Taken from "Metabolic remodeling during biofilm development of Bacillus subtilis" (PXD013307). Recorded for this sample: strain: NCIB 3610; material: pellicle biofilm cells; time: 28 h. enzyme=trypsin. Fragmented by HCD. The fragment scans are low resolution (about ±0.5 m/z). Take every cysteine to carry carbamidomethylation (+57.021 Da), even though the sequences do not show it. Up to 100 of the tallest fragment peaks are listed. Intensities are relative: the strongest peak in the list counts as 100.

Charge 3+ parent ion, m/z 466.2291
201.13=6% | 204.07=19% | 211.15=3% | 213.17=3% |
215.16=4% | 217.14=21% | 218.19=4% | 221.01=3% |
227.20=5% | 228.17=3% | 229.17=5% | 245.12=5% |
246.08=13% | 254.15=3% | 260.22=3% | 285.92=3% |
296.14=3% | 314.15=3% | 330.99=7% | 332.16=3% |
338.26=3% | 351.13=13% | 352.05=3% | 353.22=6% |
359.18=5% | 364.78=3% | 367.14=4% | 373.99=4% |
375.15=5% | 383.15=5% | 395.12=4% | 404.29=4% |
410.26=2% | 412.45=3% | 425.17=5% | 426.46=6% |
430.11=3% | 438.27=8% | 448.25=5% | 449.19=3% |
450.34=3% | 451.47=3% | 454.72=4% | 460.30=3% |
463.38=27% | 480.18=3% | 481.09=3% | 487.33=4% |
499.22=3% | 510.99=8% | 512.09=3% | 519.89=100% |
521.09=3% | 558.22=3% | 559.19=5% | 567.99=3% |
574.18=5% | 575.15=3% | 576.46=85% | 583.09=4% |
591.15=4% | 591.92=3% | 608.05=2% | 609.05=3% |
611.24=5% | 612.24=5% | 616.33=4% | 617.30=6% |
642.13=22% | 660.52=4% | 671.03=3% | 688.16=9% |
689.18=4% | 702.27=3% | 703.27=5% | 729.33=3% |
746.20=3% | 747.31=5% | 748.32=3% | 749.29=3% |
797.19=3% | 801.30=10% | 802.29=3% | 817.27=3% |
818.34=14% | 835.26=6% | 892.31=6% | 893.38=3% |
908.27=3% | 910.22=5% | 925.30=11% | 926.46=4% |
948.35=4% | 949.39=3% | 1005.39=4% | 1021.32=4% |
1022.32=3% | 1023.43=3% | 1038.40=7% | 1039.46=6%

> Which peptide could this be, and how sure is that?
GGMILCREEFGK
Probability: 0.99

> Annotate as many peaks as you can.
519.89 (y8^2); 576.46 (y9^2); 463.38 (y7^2); 642.13 (y10^2); 204.07 (y2); 351.13 (y3); 246.08 (b3); 925.30 (y7); 1038.40 (y8); 1039.46 (y8 iso1); 359.18 (b4); 926.46 (y7 iso1); 352.05 (y3 iso1); 480.18 (y4)

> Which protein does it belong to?
Serine hydroxymethyltransferase (glyA, P39148), residues 233 to 244.

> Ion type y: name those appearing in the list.
y2, y3, y4, y7, y8, y9 and y10.